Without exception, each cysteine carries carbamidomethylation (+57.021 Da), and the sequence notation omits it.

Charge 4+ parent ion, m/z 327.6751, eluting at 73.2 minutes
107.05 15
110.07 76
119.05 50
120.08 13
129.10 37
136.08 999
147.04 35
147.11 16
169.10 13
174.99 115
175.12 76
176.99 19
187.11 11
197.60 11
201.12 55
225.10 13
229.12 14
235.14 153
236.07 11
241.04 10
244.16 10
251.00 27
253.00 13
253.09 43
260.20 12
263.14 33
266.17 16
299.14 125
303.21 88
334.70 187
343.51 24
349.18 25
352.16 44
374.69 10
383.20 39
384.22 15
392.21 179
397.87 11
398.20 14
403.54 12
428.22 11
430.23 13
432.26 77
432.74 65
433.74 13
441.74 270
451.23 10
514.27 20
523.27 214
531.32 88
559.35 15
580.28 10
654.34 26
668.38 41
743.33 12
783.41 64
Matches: {"VYYVDHVEKR": "99%"}
Modified residues: none; Formula: C60H90N16O17; Precursor error: +3.3 ppm; Matched intensity: 81%; Backbone bonds with an ion: 9 of 9; Taxon: Homo sapiens; Measured neutral mass: 1306.671 Da
Fragment matches: H immonium = 110.07, Y immonium = 136.08, y1 = 175.12, internal VE-CO = 201.12, internal DH-CO = 225.10, internal VE = 229.12, a2 = 235.14, internal DH = 253.09, b2 = 263.14, y4++ = 266.17, y2 = 303.21, y5++ = 334.70, y8+++ = 349.18, internal VDH = 352.16, y6-H2O++ = 383.20, y6++ = 392.21, a3 = 398.20, y9+++ = 403.54, y3 = 432.26, y7-H2O++ = 432.74, y7++ = 441.74, internal VDHV = 451.23, y8-H2O++ = 514.27, y8++ = 523.27, y4 = 531.32, prec++ = 654.34, y5 = 668.38, y6 = 783.41

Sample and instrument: organism=Homo sapiens. Conditions of this sample: material: breast tumour tissue (FFPE) spiked with super-SILAC mix. The sample was digested using trypsin. The technique used to fragment the peptides was HCD.